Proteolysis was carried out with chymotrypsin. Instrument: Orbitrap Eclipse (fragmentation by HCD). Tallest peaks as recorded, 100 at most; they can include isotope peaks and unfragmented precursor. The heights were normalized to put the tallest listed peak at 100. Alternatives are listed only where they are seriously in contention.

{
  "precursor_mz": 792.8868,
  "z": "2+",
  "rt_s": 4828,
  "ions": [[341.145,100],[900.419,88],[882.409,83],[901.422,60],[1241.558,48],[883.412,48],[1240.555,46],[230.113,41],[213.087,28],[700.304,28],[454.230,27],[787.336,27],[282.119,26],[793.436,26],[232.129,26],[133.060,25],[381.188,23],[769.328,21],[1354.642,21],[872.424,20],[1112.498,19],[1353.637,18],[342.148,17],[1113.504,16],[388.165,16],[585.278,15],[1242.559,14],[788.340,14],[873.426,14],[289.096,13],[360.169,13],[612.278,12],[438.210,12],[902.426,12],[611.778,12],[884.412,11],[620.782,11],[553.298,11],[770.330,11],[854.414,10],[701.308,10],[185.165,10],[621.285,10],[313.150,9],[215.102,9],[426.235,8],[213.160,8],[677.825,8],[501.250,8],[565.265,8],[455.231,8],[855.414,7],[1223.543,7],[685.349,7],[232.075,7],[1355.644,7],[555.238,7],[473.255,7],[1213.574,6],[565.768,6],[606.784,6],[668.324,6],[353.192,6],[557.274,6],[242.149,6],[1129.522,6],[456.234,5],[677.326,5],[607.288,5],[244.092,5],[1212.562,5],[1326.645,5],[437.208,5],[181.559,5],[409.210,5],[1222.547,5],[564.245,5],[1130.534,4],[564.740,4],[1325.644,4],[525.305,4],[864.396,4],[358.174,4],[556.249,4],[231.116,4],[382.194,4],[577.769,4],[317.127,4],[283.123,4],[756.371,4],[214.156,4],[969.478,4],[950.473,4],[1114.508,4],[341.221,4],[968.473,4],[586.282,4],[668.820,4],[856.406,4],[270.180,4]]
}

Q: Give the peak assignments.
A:
133.060  y(1)
185.165  int(LV-28)
213.087  int(PD)
213.160  int(LV)
214.156  int(QL-28)
215.102  y(2)-17
232.129  y(2)
242.149  int(QL)
244.092  int(DQ)
282.119  b(3)
283.123  b(3)+i
341.145  int(PDQ)
342.148  int(PDQ)+i
353.192  a(4)
381.188  b(4)
382.194  b(4)+i
438.210  b(5)
454.230  int(LPDQ)
455.231  int(LPDQ)+i
553.298  int(PDQLV)
585.278  b(6)
586.282  b(6)+i
611.778  b(12)-18(2+)
612.278  b(12)-18(2+)+i
620.782  b(12)(2+)
621.285  b(12)(2+)+i
668.324  y(6)-17
677.326  b(13)(2+)
677.825  b(13)(2+)+i
685.349  y(6)
700.304  b(7)
701.308  b(7)+i
769.328  b(8)-18
770.330  b(8)-18+i
787.336  b(8)
788.340  b(8)+i
872.424  a(9)
873.426  a(9)+i
882.409  b(9)-18
883.412  b(9)-18+i
884.412  b(9)-18+2i
900.419  b(9)
901.422  b(9)+i
902.426  b(9)+2i
1112.498  b(11)
1113.504  b(11)+i
1114.508  b(11)+2i
1212.562  a(12)
1213.574  a(12)+i
1222.547  b(12)-18
1240.555  b(12)
1241.558  b(12)+i
1242.559  b(12)+2i
1325.644  a(13)
1326.645  a(13)+i
1353.637  b(13)
1354.642  b(13)+i
1355.644  b(13)+2i

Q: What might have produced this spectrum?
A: SGHVGFDSLPDQLVN - 99%